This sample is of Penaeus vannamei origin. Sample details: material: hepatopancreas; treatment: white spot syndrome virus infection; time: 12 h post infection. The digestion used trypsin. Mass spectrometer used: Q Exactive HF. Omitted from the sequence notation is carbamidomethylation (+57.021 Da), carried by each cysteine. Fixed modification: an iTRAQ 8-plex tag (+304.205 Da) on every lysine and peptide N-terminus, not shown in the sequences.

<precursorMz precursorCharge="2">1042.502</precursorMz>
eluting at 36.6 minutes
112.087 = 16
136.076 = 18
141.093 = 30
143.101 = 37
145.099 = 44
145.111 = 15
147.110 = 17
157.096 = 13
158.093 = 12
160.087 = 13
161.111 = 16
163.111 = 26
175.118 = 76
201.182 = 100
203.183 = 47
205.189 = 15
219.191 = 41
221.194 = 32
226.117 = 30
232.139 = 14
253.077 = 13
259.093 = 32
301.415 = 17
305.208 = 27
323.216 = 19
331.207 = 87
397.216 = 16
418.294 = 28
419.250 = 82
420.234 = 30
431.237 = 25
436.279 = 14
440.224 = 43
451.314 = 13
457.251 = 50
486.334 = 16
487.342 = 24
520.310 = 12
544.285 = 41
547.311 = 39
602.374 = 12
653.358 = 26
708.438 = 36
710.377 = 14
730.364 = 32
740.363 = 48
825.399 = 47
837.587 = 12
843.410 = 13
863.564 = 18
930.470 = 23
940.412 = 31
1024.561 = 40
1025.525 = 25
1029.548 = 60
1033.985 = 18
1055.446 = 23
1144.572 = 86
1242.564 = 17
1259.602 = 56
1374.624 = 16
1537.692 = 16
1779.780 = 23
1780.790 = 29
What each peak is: 175.118 y(1) +R, 232.139 y(2) +G, 457.251 y(4) +PQ, 544.285 y(5) +S, 730.364 y(6) +W, 930.470 y(8) +TV, 1029.548 y(9) +V, 1144.572 y(10) +D, 1259.602 y(11) +N[Deamidated], 1374.624 y(12) +D, 1537.692 y(13) +Y, 419.250 b(1) +N, 547.311 b(2) +Q, 710.377 b(3) +Y, 825.399 b(4) +D, 1055.446 b(6) +N[Deamidated]D, 158.093 y(1)-NH3, 440.224 y(4)-NH3, 1242.564 y(11)-NH3, 1033.985 prec-NH3(2+), 112.087 imm R-NH3, 136.076 imm Y
Match: NQYDN[Deamidated]DVTVWSPQGR
Match confidence: 99%
Modified residues: deamidation on N5; Molecular formula: C83[13C]7H134N25[15N]O31; Theoretical neutral mass: 2082.9914 Da; Intensity explained: 41%; Bond coverage: 12 of 14; Protein match: Proteasome subunit alpha type (C7M84_005463, A0A3R7MGN6); Taxon: Penaeus vannamei; Measured neutral mass: 2082.989 Da